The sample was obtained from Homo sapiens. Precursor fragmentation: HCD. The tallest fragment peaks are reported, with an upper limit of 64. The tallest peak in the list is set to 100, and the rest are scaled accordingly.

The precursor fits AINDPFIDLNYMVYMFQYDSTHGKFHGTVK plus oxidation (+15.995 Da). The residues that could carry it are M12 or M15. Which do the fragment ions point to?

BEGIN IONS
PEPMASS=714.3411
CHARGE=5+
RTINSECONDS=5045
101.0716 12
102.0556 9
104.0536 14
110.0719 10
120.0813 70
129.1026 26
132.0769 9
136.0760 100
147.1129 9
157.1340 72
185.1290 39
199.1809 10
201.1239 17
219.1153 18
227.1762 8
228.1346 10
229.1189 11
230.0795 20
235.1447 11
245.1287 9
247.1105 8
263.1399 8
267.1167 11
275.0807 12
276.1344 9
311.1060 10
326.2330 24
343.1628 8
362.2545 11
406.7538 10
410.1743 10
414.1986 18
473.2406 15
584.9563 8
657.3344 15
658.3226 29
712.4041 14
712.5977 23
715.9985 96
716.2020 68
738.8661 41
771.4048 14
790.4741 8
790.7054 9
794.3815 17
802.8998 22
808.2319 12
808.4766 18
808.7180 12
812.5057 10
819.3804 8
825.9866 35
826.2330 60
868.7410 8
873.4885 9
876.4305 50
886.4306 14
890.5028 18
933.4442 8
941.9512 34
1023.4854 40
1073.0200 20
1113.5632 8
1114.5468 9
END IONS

A modification at M12 accounts for y16^2 at 941.9512, y17^2 at 1023.4854 and y18^2 at 1073.0200, whereas one at M15 does not. The modified residue is M12: AINDPFIDLNYM[+15.9949]VYMFQYDSTHGKFHGTVK.

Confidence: very strong
Assignments:
- y1 +K, 147.11
- y8, 873.49
- y12^2, 657.33
- y13^2 +Y, 738.87
- y14^2 +Q, 802.90
- y15^2 +F, 876.43
- y16^2 +M, 941.95
- y17^2 +Y, 1023.49
- y18^2 +V, 1073.02
- b2 +AI, 185.13
- b4 +ND, 414.20
- b6 +PF, 658.32
- b7 +I, 771.40
- b8 +D, 886.43
- b10 +LN, 1113.56
- y1-H2O, 129.10
- y14-NH3^2, 794.38
- y16-NH3^2, 933.44
- a2, 157.13
- internal-TV, 201.12
- internal-M[+15.9949]V-CO, 219.12
- internal-IN, 228.13
- internal-ID, 229.12
- internal-ND, 230.08
- internal-VY-CO, 235.14
- internal-PF, 245.13
- internal-M[+15.9949]V, 247.11
- internal-VY, 263.14
- internal-FQ, 276.13
- internal-YM[+15.9949], 311.11
- internal-IND, 343.16
- internal-YM[+15.9949]V, 410.17
- internal-DPFI, 473.24
- Q immonium, 101.07
- M immonium, 104.05
- H immonium, 110.07
- F immonium, 120.08
- Y immonium, 136.08